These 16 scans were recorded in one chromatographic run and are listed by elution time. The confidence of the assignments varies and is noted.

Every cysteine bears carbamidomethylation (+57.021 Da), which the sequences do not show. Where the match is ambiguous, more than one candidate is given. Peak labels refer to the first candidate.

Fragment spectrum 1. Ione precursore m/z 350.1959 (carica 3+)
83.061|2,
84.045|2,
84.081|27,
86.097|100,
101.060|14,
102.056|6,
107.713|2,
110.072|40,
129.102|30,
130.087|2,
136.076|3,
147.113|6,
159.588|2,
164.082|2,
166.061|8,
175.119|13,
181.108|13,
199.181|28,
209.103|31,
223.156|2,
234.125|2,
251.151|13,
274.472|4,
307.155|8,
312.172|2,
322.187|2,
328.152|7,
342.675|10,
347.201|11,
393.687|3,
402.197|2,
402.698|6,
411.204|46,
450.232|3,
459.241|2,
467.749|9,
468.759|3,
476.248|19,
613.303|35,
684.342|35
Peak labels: 175.119: y1, 347.201: y3, 476.248: y4, 613.303: y5, 307.155: y5++, 684.342: y6, 342.675: y6++, 411.204: y7++, 274.472: y7+++, 467.749: y8++, 402.197: y7-H2O++, 402.698: y7-NH3++, 459.241: y8-NH3++, 199.181: a2, 181.108: int HA-CO, 209.103: int HA, 223.156: int IH-CO, 251.151: int IH, 322.187: int IHA, 84.045: E-H2O immonium, 86.097: L/I immonium, 102.056: E immonium, 110.072: H immonium
Matches:
- LIHAHEATR isolated at M+1 (99%)
From protein: Cuticle protein 18.7-like (100119528, A0A7M7G2G3) | Residues: 139-147 | Residues whose order the peaks leave open: A7-T8

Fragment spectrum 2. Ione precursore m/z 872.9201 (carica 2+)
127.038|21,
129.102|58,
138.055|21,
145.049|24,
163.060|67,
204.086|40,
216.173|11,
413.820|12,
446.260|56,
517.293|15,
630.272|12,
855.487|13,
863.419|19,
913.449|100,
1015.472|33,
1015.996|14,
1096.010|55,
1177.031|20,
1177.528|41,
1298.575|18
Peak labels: 446.260: y4, 517.293: y5, 630.272: b5, 1298.575: b11, 129.102: y1-H2O, 863.419: p-H2O++
Matches:
- KDEQEIEPEEAPTTK isolated at M+1 (60%)
- something else (40%)

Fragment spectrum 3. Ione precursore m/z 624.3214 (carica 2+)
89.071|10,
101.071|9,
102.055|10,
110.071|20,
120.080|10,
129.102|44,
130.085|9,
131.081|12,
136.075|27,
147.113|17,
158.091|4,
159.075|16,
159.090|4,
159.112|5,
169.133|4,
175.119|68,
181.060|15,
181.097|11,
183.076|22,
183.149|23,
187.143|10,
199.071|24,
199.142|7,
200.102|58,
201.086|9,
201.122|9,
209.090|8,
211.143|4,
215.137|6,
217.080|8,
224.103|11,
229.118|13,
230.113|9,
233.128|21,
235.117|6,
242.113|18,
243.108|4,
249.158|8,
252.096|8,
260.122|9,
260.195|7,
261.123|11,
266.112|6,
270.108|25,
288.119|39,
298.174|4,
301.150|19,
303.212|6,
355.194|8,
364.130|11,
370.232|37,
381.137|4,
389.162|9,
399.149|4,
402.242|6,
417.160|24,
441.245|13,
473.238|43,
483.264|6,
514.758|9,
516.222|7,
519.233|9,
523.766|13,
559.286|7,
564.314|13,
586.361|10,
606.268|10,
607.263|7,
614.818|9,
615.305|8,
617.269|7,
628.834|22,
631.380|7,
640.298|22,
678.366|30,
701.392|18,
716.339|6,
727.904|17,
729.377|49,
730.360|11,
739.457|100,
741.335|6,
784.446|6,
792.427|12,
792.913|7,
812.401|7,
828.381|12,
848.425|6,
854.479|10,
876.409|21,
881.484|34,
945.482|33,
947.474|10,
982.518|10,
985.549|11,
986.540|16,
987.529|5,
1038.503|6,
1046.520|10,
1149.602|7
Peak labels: 175.119: y1, 402.242: y3, 586.361: y5, 701.392: y6, 848.425: y7, 945.482: y8, 473.238: y8++, 1046.520: y9, 523.766: y9++, 200.102: b2, 301.150: b3, 158.091: y1-NH3, 881.484: y8-CH4SO, 441.245: y8-CH4SO++, 514.758: y9-H2O++, 183.076: b2-NH3, 101.071: Q immonium
Matches:
- AQTPM(ox)DLAQVR isolated at M+2 (99%)
From protein: AP-2 complex subunit alpha (A0A7M7Q9L9) | Residues: 857-867 | Residues whose order the peaks leave open: A1-Q2, L7-A8, Q9-V10

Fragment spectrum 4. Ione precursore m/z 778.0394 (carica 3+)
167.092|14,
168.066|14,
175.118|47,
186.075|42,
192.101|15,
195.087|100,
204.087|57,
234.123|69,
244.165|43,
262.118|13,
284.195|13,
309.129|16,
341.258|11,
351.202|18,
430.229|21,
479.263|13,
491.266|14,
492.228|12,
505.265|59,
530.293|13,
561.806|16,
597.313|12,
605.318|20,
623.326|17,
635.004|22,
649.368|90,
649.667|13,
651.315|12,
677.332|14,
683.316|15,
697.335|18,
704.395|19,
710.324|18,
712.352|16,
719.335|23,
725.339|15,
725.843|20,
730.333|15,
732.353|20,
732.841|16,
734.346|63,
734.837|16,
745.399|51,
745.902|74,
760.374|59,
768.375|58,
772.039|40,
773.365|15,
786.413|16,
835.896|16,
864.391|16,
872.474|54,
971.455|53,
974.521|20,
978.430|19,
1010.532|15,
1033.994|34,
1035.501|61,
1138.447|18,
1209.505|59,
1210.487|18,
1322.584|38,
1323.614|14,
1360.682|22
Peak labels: 492.228: y4, 605.318: y5, 864.391: y8, 978.430: y9, 1138.447: y10, 1209.505: y11, 1322.584: y12, 730.333: y13++, 971.455: y18++, 1035.501: y19++, 262.118: b2, 872.474: b8, 505.265: b9++, 561.806: b10++, 597.313: b11++, 677.332: b12++, 725.843: b13-NH3++, 234.123: a2, 772.039: p-NH3+++
Matches:
- NFKGNTPLHLACNSGDLNCAK isolated at M+1 (99%)
From protein: RHD domain-containing protein (A0A7M7QEE1) | Residues: 1171-1191 | Residues whose order the peaks leave open: N1-F2, G4-L8, S14-D16, N18-K21

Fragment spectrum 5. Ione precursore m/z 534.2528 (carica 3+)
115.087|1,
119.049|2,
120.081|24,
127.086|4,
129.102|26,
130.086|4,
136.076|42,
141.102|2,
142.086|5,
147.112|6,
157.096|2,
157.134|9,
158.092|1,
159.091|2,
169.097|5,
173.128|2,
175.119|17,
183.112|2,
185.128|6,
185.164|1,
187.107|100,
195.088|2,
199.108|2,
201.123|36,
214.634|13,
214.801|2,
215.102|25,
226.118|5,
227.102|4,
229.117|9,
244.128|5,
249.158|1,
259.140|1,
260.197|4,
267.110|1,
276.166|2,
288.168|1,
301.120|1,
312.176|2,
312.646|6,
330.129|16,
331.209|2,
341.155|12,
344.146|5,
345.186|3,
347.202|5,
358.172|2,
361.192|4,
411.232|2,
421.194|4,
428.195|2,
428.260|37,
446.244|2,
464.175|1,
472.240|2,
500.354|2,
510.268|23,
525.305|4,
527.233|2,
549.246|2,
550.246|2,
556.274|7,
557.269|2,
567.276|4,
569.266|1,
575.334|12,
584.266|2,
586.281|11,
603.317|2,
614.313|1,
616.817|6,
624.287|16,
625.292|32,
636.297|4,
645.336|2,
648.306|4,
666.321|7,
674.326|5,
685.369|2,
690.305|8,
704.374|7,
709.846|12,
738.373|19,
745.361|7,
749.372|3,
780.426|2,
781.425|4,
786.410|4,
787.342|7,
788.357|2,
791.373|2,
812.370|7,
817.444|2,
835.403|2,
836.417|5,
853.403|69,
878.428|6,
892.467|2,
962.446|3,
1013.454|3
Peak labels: 341.155: y3, 527.233: y4, 624.287: y5, 312.646: y5++, 787.342: y6, 1013.454: y8, 229.117: b2, 344.146: b3, 472.240: b4, 586.281: b5, 812.370: b7, 201.123: a2, 358.172: int DKN, 421.194: int PWH, 136.076: Y immonium, 159.091: W immonium, 625.292: y5 isotope
Matches:
- DLDKNPEYPWHGQ isolated at M+2 (75%)
- something else (25%)

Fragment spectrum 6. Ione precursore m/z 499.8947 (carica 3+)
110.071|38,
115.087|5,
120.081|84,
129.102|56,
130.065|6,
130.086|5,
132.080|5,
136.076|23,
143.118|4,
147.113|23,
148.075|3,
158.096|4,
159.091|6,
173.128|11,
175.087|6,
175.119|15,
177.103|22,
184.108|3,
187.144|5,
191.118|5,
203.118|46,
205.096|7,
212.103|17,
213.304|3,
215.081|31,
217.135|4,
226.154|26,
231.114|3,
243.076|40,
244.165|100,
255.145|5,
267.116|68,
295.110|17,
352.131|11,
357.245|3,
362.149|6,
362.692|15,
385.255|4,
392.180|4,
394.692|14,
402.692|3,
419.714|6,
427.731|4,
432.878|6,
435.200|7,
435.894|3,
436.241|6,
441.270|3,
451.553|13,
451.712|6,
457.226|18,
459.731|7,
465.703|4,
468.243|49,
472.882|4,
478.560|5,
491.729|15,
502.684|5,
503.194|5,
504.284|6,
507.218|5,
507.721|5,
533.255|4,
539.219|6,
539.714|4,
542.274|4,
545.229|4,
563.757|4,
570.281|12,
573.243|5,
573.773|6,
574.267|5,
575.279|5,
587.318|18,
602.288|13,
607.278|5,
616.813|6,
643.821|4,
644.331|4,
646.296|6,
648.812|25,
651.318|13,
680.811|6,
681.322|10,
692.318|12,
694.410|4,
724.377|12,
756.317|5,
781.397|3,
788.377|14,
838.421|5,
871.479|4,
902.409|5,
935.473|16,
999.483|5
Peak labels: 147.113: y1, 244.165: y2, 357.245: y3, 651.318: y5, 788.377: y6, 394.692: y6++, 902.409: y7, 451.712: y7++, 573.773: y9++, 602.288: y10++, 295.110: b2, 352.131: b3, 129.102: y1-H2O, 130.086: y1-NH3, 226.154: y2-H2O, 491.729: y8-NH3++, 231.114: b2-CH4SO, 435.200: b4-CH4SO, 646.296: b6-CH4SO, 267.116: a2, 478.560: p-CH4SO+++, 756.317: int PNHMM(diox)L, 110.071: H immonium, 120.081: F immonium
Matches:
- M(ox)FGFPNHMM(diox)LPK (50%)
- M(ox)FGFPNHM(diox)MLPK (40%)
These differ only in where the modification sits.

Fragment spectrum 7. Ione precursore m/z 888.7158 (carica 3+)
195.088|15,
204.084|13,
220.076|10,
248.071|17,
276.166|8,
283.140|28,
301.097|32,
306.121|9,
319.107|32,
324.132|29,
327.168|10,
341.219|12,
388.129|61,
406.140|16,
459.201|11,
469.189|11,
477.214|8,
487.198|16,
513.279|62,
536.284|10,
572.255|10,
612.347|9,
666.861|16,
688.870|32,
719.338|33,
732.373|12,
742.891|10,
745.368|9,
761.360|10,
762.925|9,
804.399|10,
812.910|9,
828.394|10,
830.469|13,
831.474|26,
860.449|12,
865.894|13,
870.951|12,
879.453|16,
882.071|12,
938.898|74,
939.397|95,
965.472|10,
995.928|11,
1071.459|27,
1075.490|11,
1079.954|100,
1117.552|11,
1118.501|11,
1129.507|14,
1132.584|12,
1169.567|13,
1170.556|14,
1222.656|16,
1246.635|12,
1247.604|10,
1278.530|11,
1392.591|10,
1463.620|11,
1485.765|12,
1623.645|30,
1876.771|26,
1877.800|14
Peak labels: 572.255: y4, 719.338: y5, 1118.501: y9, 1278.530: y10, 1392.591: y11, 1463.620: y12, 1623.645: y13, 1876.771: y16, 938.898: y16++, 995.928: y17++, 1079.954: y19++, 1129.507: y20++, 248.071: b2, 319.107: b3, 406.140: b4, 1071.459: y19-NH3++, 301.097: b3-H2O, 388.129: b4-H2O, 487.198: b5-H2O, 220.076: a2, 283.140: int PAN, 536.284: int PANPGV, 939.397: y16++ isotope
Matches:
- CSASVPANPGVCANCGENVFQCHK isolated at M+1 (99%)
Residues whose order the peaks leave open: C1-S2, P6-A7, P9-V11, G16-V19, Q21-K24

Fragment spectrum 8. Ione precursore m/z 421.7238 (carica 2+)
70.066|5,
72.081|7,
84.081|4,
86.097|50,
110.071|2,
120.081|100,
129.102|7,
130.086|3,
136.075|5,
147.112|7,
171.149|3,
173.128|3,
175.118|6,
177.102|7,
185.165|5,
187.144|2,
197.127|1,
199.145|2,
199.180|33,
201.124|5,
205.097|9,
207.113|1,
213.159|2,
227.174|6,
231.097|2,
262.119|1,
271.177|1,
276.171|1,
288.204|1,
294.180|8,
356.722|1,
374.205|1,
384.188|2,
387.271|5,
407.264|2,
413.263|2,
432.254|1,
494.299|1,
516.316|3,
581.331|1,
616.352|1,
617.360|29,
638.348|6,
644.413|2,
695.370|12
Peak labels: 147.112: y1, 294.180: y2, 407.264: y3, 494.299: y4, 581.331: y5, 695.370: y6, 262.119: b2, 129.102: y1-H2O, 130.086: y1-NH3, 276.171: y2-H2O, 173.128: int SL-CO, 201.124: int SL, 84.081: K-NH3 immonium, 86.097: L/I immonium, 120.081: F immonium
Matches:
- FNSSLFK (95%)
From protein: Protein transport protein SEC23 (100114786, A0A7M7GDQ9) | Residues: 379-385 | Residues whose order the peaks leave open: none

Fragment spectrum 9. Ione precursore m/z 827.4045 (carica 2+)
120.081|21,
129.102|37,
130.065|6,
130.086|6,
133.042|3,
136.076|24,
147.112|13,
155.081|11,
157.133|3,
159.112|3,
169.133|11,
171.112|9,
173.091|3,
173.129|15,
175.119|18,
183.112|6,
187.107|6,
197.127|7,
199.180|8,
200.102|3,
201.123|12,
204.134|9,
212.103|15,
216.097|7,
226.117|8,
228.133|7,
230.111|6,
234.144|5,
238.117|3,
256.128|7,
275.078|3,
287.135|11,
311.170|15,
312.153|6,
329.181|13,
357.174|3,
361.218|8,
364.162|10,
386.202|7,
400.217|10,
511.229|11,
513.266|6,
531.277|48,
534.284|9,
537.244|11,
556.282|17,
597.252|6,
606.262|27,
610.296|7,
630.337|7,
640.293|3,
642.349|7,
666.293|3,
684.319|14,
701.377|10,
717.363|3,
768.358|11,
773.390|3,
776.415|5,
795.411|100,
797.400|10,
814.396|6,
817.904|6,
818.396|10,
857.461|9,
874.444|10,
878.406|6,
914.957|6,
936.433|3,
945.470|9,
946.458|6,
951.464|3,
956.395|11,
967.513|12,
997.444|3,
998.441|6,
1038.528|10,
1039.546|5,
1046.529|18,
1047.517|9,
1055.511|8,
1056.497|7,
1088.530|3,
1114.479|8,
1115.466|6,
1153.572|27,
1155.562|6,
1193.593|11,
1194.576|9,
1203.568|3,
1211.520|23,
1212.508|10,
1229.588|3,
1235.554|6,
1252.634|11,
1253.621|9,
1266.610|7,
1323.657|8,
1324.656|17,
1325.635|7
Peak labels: 175.119: y1, 642.349: y6, 773.390: y7, 874.444: y8, 945.470: y9, 1046.529: y10, 1193.593: y11, 1324.656: y12, 230.111: b2, 329.181: b3, 287.135: y2-NH3, 386.202: y3-NH3, 212.103: b2-H2O, 311.170: b3-H2O, 312.153: b3-NH3, 817.904: p-H2O++, 818.396: p-NH3++, 120.081: F immonium
Matches:
- QTVMFTATMPAAVER isolated at M+1 (90%)
From protein: Probable ATP-dependent RNA helicase DDX23 (100117972, A0A7M7LLK9) | Residues: 602-616 | Residues whose order the peaks leave open: Q1-T2, P10-E14

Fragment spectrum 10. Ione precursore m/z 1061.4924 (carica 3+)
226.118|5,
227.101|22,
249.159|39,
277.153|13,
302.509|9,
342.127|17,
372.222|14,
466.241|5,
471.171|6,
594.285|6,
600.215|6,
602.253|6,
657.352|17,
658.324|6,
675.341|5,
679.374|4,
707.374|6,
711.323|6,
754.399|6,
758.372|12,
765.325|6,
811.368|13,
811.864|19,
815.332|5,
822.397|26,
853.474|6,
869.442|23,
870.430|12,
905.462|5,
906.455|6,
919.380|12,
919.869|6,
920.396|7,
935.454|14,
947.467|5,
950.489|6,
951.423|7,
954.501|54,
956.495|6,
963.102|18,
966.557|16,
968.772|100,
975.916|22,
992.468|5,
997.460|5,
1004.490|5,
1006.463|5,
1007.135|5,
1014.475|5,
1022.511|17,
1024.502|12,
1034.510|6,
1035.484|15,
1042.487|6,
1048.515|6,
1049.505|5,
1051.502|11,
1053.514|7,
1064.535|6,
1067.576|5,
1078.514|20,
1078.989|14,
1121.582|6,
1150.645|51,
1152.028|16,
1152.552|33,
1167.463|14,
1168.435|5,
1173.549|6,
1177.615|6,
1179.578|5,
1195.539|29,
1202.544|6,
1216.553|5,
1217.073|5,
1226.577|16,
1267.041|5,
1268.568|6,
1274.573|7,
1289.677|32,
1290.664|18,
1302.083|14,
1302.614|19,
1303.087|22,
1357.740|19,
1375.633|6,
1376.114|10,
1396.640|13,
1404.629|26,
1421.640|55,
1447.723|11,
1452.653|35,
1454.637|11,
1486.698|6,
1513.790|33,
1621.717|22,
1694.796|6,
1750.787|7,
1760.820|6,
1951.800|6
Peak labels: 372.222: y3, 758.372: y7, 954.501: y9, 1067.576: y10, 869.442: y16++, 1078.514: y20++, 1152.028: y21++, 1216.553: y22++, 1302.083: y24++, 1375.633: y25++, 1452.653: y27++, 968.772: y27+++, 1006.463: y28+++, 277.153: b2, 1121.582: y11-NH3, 1177.615: y12-H2O, 249.159: a2, 226.118: int PGA, 602.253: int PGFGNE
Matches:
- YLPGFGNEFSSEDERCPGALPVGQNSPQK isolated at M+2 (85%)
- YLPGFGN(deam)EFSSEDERCPGALPVGQNSPQK isolated at M+1 (5%)
The 1 Da shift has two readings: isotope or deamidation.
From protein: Homogentisate 1,2-dioxygenase (100120891, A0A7M7G5U3) | Residues: 7-35 | Residues whose order the peaks leave open: P3-G4, G6-N7, S10-D13, E14-A19, P21-V22, G23-S26, P27-K29

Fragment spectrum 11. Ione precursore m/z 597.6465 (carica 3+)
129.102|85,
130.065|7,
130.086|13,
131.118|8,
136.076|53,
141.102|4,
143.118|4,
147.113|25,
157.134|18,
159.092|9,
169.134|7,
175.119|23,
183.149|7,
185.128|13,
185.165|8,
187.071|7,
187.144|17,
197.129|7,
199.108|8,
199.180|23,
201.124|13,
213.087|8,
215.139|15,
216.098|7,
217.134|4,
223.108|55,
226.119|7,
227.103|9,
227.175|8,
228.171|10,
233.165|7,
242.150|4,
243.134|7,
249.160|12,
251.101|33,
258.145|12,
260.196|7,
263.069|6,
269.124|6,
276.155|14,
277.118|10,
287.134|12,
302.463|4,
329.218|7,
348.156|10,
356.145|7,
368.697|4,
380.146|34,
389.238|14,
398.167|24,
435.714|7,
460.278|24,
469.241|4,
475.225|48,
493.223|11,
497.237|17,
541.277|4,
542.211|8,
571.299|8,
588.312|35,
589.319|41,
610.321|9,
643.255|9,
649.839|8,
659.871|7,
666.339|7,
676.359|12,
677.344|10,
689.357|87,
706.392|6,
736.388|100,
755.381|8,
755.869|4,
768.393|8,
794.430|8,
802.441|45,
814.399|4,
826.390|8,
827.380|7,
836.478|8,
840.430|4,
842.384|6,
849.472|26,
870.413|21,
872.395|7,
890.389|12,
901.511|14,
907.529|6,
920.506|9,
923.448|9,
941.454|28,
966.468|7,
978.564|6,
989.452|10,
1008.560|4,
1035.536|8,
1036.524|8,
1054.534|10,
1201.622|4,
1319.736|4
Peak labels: 147.113: y1, 276.155: y2, 389.238: y3, 460.278: y4, 589.319: y5, 736.388: y6, 368.697: y6++, 849.472: y7, 920.506: y8, 1035.536: y9, 228.171: b2, 329.218: b3, 870.413: b8, 435.714: b8++, 941.454: b9, 1054.534: b10, 129.102: y1-H2O, 130.086: y1-NH3, 258.145: y2-H2O, 666.339: b6-H2O, 923.448: b9-H2O, 1036.524: b10-H2O, 348.156: int FEA, 356.145: int PEE, 542.211: int PEEAD
Matches:
- VKTPEEADALFEALEK isolated at M+1 (99%)
From protein: RanBD1 domain-containing protein (100121592, A0A7M7G6J7) | Residues: 497-512 | Residues whose order the peaks leave open: V1-K2, P4-A7

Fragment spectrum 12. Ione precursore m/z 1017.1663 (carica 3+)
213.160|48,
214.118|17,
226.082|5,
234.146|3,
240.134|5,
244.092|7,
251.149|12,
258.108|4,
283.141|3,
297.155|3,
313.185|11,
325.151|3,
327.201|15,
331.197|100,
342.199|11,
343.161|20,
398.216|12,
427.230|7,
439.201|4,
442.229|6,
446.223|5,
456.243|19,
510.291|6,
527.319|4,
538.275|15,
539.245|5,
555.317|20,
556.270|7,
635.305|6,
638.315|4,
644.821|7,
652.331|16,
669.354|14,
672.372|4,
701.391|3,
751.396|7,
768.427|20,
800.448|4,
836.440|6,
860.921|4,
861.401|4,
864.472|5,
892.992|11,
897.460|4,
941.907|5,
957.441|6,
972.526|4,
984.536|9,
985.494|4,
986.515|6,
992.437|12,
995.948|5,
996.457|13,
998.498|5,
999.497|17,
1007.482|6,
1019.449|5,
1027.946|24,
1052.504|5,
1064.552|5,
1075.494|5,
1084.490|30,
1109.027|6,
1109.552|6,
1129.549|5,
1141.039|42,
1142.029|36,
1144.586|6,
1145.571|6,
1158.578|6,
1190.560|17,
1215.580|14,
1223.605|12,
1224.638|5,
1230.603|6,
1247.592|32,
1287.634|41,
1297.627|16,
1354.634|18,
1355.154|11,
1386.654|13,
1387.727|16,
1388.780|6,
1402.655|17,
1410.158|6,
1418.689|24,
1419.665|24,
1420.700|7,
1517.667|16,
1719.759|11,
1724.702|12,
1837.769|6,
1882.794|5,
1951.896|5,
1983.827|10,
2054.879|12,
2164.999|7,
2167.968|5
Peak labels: 234.146: y2, 331.197: y3, 446.223: y4, 701.391: y6, 800.448: y7, 986.515: y9, 1230.603: y11, 1287.634: y12, 1402.655: y13, 1517.667: y14, 1719.759: y16, 1882.794: y17, 941.907: y17++, 1983.827: y18, 992.437: y18++, 2054.879: y19, 1027.946: y19++, 2167.968: y20, 1084.490: y20++, 1141.039: y21++, 1190.560: y22++, 1247.592: y23++, 1418.689: y26++, 213.160: b2, 342.199: b3, 456.243: b4, 555.317: b5, 669.354: b6, 768.427: b7, 313.185: y3-H2O, 635.305: y12-H2O++, 995.948: y19-CH4SO++, 1019.449: y19-NH3++, 1075.494: y20-H2O++, 1109.027: y21-CH4SO++, 1215.580: y23-CH4SO++, 1410.158: y26-NH3++, 652.331: b6-NH3, 751.396: b7-NH3, 864.472: b8-NH3, 527.319: a5, 214.118: int NV, 226.082: int EN-H2O, 244.092: int EN, 325.151: int VEN-H2O, 327.201: int NVI, 343.161: int VEN, 427.230: int NVNV, 442.229: int VENV, 996.457: y19-CH4SO++ isotope
Matches:
- IVENVNVIIATYSDDDGPM(ox)GEVRVDPSK isolated at M+1 (98%)
From protein: Tr-type G domain-containing protein (A0A7M7G7I0) | Residues: 185-212 | Residues whose order the peaks leave open: I1-V2, S13-D14, P18-M19, G20-E21, R23-V24, S27-K28

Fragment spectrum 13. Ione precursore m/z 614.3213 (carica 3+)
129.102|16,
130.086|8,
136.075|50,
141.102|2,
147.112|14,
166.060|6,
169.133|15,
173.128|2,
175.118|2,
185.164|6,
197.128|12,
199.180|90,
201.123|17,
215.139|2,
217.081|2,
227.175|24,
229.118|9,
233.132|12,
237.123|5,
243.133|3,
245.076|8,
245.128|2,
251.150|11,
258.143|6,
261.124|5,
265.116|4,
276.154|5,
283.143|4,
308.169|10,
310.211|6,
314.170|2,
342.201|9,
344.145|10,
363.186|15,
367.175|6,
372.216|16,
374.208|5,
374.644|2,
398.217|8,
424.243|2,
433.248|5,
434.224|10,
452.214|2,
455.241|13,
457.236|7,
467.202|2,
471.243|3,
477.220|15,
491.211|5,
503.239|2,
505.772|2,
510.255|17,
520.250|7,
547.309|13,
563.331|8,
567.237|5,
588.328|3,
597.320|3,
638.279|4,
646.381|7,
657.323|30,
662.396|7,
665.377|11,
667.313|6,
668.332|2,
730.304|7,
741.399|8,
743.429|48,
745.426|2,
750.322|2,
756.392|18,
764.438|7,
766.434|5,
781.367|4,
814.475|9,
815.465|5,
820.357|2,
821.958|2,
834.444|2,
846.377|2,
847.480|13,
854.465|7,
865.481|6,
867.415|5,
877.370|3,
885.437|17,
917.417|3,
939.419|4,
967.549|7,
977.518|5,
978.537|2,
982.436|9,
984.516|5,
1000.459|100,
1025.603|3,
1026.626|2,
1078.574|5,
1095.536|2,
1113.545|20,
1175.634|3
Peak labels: 147.112: y1, 276.154: y2, 363.186: y3, 510.255: y4, 657.323: y5, 756.392: y6, 885.437: y7, 1000.459: y8, 1113.545: y9, 129.102: y1-H2O, 130.086: y1-NH3, 258.143: y2-H2O, 1095.536: y9-H2O, 342.201: int LLD, 344.145: int DEV, 471.243: int LLDE, 491.211: int DEVF
Matches:
- RNTN(deam)KLLDEVFFSEK (50%)
- RN(deam)TNKLLDEVFFSEK (35%)
- RNTNKLLDEVFFSEK isolated at M+1 (5%)
The 1 Da shift has two readings: isotope or deamidation.
From protein: Proteasome subunit alpha type (A0A7M7QWT6) | Residues: 50-64

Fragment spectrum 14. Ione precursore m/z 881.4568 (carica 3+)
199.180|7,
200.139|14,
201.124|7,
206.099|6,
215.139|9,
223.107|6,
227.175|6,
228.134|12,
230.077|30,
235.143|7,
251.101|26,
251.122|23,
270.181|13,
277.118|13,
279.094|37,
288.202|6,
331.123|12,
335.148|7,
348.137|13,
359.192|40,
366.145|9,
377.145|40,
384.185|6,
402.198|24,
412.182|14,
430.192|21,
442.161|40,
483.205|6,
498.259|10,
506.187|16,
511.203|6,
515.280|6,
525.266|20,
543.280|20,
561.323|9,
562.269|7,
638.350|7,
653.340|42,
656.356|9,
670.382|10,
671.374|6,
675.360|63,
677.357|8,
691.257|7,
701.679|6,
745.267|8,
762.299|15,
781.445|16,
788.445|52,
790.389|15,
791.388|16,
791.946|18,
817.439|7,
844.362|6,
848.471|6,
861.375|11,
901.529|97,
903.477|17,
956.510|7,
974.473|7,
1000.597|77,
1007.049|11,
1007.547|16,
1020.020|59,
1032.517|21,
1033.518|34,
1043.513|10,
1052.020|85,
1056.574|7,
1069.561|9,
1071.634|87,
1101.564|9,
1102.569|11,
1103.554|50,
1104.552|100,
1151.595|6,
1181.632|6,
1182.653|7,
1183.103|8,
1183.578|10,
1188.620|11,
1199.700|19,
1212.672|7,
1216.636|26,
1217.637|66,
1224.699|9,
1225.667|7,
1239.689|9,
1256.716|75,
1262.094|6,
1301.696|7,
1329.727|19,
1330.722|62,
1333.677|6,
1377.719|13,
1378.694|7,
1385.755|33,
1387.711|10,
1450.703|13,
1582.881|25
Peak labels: 359.192: y3, 670.382: y6, 817.439: y7, 1188.620: y10, 1301.696: y11, 1582.881: y14, 791.946: y14++, 848.471: y15++, 956.510: y17++, 1007.049: y18++, 1056.574: y19++, 1181.632: y21++, 366.145: b3, 653.340: y6-NH3, 348.137: b3-H2O, 511.203: b4-H2O, 903.477: b16-H2O++, 251.122: a2, 1007.547: y18++ isotope
Matches:
- MFSYVTSELPALINEKFPTIPDK isolated at M+2 (90%)
From protein: S-formylglutathione hydrolase (A0A7M7Q0H1) | Residues: 121-143 | Residues whose order the peaks leave open: M1-F2, S7-E8, P10-L12, N14-K16, P18-I20, P21-K23

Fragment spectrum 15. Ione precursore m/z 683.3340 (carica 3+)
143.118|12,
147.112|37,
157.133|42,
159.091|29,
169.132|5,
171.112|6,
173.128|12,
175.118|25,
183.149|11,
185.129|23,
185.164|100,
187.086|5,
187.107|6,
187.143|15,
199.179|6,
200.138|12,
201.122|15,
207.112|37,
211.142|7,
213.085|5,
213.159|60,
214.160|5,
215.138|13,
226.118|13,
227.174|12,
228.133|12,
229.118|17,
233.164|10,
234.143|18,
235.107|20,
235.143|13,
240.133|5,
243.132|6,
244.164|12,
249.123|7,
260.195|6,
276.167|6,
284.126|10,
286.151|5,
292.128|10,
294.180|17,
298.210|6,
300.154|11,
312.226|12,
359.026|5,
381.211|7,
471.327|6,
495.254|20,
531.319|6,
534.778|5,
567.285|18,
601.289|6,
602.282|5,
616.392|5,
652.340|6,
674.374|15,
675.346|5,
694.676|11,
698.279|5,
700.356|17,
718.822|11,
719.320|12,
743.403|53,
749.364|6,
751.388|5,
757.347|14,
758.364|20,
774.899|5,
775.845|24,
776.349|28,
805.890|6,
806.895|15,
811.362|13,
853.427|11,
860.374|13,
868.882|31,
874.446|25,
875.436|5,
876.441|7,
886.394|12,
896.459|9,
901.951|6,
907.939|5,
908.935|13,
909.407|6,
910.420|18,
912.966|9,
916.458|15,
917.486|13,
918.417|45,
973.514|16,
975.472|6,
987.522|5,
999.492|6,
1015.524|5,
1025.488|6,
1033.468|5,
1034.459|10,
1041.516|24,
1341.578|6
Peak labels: none made
Matches: no confident match

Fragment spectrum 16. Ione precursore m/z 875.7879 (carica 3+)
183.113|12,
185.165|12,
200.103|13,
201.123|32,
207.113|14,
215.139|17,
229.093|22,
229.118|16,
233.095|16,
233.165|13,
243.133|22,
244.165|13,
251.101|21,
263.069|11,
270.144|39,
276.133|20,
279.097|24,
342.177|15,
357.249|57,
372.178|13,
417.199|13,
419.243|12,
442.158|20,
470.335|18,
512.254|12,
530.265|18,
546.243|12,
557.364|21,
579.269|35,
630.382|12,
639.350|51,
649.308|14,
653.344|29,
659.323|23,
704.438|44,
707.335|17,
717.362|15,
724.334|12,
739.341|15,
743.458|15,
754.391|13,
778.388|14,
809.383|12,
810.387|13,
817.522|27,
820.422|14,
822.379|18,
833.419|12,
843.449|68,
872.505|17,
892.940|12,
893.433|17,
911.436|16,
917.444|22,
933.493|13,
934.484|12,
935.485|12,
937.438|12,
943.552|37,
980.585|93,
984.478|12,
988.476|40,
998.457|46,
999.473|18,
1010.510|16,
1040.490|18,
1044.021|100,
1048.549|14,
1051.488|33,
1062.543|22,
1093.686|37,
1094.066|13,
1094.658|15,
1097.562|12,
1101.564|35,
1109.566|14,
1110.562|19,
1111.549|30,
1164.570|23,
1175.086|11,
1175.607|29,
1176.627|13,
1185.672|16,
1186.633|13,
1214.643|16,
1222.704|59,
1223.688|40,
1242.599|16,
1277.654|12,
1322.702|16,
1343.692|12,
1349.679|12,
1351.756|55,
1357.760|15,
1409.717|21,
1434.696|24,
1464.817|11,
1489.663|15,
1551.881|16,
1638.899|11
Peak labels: 630.382: y6, 872.505: y8, 943.552: y9, 1185.672: y11, 1357.760: y13, 1048.549: y20++, 1277.654: y25++, 200.103: b2, 998.457: b10
Matches:
- AQSATAPQQN(deam)GNVTAEIAELEAAVLK (80%)
- something else (20%)

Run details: Biological source: Nasonia vitripennis. The protein sample was treated with trypsin for digestion. For these measurements the instrument was Q Exactive HF.